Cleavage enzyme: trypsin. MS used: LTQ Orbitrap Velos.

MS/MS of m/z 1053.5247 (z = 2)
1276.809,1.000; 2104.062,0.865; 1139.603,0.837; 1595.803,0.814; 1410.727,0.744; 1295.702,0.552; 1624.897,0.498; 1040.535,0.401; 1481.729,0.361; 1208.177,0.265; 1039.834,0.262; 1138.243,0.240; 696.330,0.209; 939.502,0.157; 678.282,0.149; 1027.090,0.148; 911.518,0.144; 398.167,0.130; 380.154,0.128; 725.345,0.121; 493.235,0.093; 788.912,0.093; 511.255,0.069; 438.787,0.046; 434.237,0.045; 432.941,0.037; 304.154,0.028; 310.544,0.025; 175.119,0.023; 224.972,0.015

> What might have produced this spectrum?
(pyro)-QANTLNADGVVTTLYQTTGR
Confidence: near certain, 99%

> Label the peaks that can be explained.
- y1, 175.119
- b4-H2O, 380.154
- b4, 398.167
- y4, 434.237
- b5-H2O, 493.235
- b5, 511.255
- b7, 696.330
- y6, 725.345
- y8, 939.502
- y9, 1040.535
- y10, 1139.603
- y12, 1295.702
- y13, 1410.727
- y15, 1595.803

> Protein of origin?
FAS1 domain-containing protein (LOC112278159, A0A2K1IBX3), residues 104 to 123.